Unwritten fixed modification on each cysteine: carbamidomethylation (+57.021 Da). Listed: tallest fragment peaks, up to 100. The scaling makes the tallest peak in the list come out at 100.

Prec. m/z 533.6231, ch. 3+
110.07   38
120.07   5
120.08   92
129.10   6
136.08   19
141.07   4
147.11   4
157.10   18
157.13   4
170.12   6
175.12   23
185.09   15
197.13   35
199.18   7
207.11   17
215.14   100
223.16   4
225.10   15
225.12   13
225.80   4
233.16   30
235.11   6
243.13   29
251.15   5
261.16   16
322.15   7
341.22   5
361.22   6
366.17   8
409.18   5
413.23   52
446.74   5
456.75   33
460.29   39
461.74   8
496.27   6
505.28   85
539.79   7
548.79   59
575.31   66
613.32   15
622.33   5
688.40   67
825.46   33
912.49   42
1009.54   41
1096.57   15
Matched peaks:
175.12  y1
361.22  y3
460.29  y4
575.31  y5
688.40  y6
825.46  y7
413.23  y7++
912.49  y8
456.75  y8++
1009.54  y9
505.28  y9++
1096.57  y10
548.79  y10++
622.33  y11++
243.13  b2
496.27  y9-H2O++
539.79  y10-H2O++
613.32  y11-H2O++
225.12  b2-H2O
215.14  a2
157.10  int. SP-CO
185.09  int. SP
207.11  int. FS-CO
223.16  int. HI-CO
225.10  int. SH
233.16  int. LF-CO
235.11  int. FS
251.15  int. HI
261.16  int. LF
322.15  int. PSH
366.17  int. HID
409.18  int. SPSH
110.07  imm. H
120.08  imm. F
Candidate: ELLFSPSHIDVSVR
How sure: very high
Calculated monoisotopic mass: 1597.8464 Da
Precursor mass error: +0.7 ppm
Intensity explained: 90%
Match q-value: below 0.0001
Neutral mass: 1597.847 Da

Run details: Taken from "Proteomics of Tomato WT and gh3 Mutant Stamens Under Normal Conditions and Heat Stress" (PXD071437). This one is from Solanum lycopersicum. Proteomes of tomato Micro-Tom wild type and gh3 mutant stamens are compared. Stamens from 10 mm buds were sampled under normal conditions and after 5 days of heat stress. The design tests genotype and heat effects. Conditions of this sample: strain: Micro-Tom; material: stamens from 10 mm floral buds. The protease used was trypsin. Instrument = Q Exactive.